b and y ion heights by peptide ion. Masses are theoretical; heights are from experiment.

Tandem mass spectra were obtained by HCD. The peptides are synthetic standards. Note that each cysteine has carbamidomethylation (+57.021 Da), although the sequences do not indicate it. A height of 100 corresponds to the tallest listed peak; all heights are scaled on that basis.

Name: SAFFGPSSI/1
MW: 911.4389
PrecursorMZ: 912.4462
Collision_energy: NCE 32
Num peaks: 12
132.102 4 y1
159.076 9 b2
219.134 19 y2
306.145 39 b3
403.219 100 y4
453.213 3 b4
460.240 55 y5
510.235 7 b5
607.309 16 y6
694.320 1 b7
754.377 3 y7
781.352 1 b8

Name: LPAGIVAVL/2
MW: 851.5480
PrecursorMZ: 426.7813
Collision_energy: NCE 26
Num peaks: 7
132.102 97 y1
231.170 16 y2
339.203 30 b4
452.287 16 b5
551.355 32 b6
622.392 100 b7
721.461 31 b8

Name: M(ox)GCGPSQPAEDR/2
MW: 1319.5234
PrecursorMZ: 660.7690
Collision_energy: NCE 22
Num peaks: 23
175.119 5 y1
205.064 6 b2
290.146 13 y2
365.095 26 b3
419.188 6 y3
422.116 15 b4
450.215 1 y8++
478.725 1 y9++
490.226 2 y4
558.741 22 y10++
587.278 100 y5
606.201 3 b6
715.337 11 y6
734.260 38 b7
802.369 3 y7
831.312 1 b8
899.422 25 y8
902.349 4 b9
956.443 35 y9
1031.392 7 b10
1116.474 5 y10
1146.419 3 b11
1173.495 3 y11

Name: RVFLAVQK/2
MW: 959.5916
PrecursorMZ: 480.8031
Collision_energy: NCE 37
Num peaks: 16
147.113 21 y1
256.177 2 b2
258.668 1 b4++
275.171 6 y2
294.187 2 b5++
343.721 1 b6++
374.240 2 y3
403.245 8 b3
445.277 1 y4
516.329 26 b4
558.361 1 y5
587.366 100 b5
686.435 40 b6
705.429 1 y6
804.498 1 y7
814.493 8 b7

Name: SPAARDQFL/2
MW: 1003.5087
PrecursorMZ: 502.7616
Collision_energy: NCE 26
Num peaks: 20
132.102 20 y1
185.092 32 b2
256.129 16 b3
279.170 27 y2
299.651 2 b6++
327.166 4 b4
363.680 25 b7++
407.229 1 y3
410.719 2 y7++
437.214 37 b8++
459.246 100 y8++
483.267 7 b5
522.256 1 y4
598.294 8 b6
678.357 14 y5
726.353 66 b7
749.394 36 y6
820.431 85 y7
873.421 34 b8
917.484 7 y8

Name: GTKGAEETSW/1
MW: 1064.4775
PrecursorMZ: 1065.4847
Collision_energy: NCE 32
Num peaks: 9
205.097 28 y1
292.129 27 y2
344.193 41 b4
415.230 58 b5
544.273 83 b6
673.315 100 b7
774.363 95 b8
861.395 60 b9
907.416 85 y8

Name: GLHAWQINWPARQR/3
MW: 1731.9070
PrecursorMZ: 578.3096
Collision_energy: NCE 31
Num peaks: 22
171.113 3 b2
175.119 5 y1
303.178 1 y2
308.172 29 b3
314.188 2 y5++
379.209 10 b4
407.228 2 y6++
464.249 3 y7++
520.791 6 y8++
565.288 2 b5
584.820 15 y9++
627.369 3 y5
677.860 68 y10++
693.347 3 b6
713.379 100 y11++
715.876 1 b12++
781.908 17 y12++
806.431 1 b7
813.448 1 y6
920.474 1 b8
927.491 1 y7
1106.553 1 b9

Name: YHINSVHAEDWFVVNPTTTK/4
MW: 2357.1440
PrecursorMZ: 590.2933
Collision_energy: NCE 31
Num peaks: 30
147.113 8 y1
248.160 6 y2
274.158 15 y5++
301.130 42 b2
331.179 5 y6++
349.208 14 y3
380.714 2 y7++
414.214 14 b3
426.212 5 b7++
450.256 11 y4
451.539 2 b11+++
461.730 4 b8++
526.251 9 b9++
547.309 100 y5
583.765 91 b10++
615.289 1 b5
661.352 77 y6
676.805 91 b11++
714.357 6 b6
718.856 2 y12++
750.339 75 b12++
760.420 61 y7
799.873 17 b13++
851.416 4 b7
859.488 18 y8
922.453 3 b8
1051.496 3 b9
1166.522 13 b10
1352.602 7 b11
1499.670 3 b12

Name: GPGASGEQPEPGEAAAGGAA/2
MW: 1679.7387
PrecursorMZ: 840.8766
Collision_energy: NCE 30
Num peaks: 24
155.081 7 b2
161.092 22 y2
212.103 5 b3
218.114 9 y3
275.135 16 y4
283.140 12 b4
346.172 15 y5
370.172 8 b5
417.209 8 y6
427.194 8 b6
488.246 5 y7
556.236 14 b7
684.295 67 b8
771.363 49 y10
781.348 7 b9
910.390 100 b10
997.458 14 y12
1064.464 4 b12
1125.517 2 y13
1193.507 16 b13
1264.544 12 b14
1335.581 13 b15
1406.618 6 b16
1463.640 2 b17

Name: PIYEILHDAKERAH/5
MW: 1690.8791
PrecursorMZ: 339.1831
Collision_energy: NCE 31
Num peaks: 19
156.077 89 y1
211.144 100 b2
227.114 9 y2
237.801 35 y6+++
256.632 18 y4++
320.680 31 y5++
321.830 90 y8+++
356.198 37 y6++
359.525 28 y9+++
374.207 40 b3
383.215 12 y3
413.712 85 y7++
482.241 73 y8++
503.250 23 b4
512.258 55 y4
538.783 9 y9++
640.353 19 y5
711.390 30 y6
826.417 35 y7

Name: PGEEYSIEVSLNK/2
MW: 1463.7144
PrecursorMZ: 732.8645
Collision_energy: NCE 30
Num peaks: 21
147.113 25 y1
155.081 50 b2
261.156 57 y2
284.124 90 b3
374.240 21 y3
413.167 100 b4
461.272 89 y4
560.340 40 y5
576.230 44 b5
663.262 20 b6
689.383 51 y6
776.346 14 b7
802.467 31 y7
889.499 94 y8
905.389 25 b8
1004.457 19 b9
1052.562 76 y9
1091.489 5 b10
1181.605 35 y10
1310.647 20 y11
1367.669 64 y12

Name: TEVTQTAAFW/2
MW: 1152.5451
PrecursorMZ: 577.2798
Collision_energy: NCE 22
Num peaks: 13
205.097 100 y1
231.098 10 b2
330.166 6 b3
352.166 45 y2
423.203 7 y3
431.214 3 b4
559.272 10 b5
595.287 5 y5
660.320 7 b6
731.357 8 b7
802.394 33 b8
824.394 4 y7
949.463 34 b9

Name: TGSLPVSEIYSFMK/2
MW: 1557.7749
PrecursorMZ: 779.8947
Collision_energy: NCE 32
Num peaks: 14
147.113 23 y1
159.076 18 b2
246.108 57 b3
278.153 4 y2
359.193 2 b4
425.222 7 y3
512.254 13 y4
600.802 21 y10++
675.317 20 y5
788.401 11 y6
917.444 6 y7
1004.476 38 y8
1103.544 14 y9
1200.597 100 y10

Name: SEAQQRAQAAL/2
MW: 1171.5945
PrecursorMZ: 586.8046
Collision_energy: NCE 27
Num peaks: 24
132.102 24 y1
203.139 40 y2
217.082 68 b2
274.176 15 y3
288.119 20 b3
386.191 6 b7++
402.235 5 y4
416.178 10 b4
443.249 3 y8++
450.220 43 b8++
473.272 2 y5
478.767 7 y9++
485.739 100 b9++
521.257 34 b10++
544.236 2 b5
629.373 20 y6
700.337 16 b6
757.432 34 y7
771.374 26 b7
885.490 28 y8
899.433 55 b8
956.527 49 y9
970.470 51 b9
1041.507 23 b10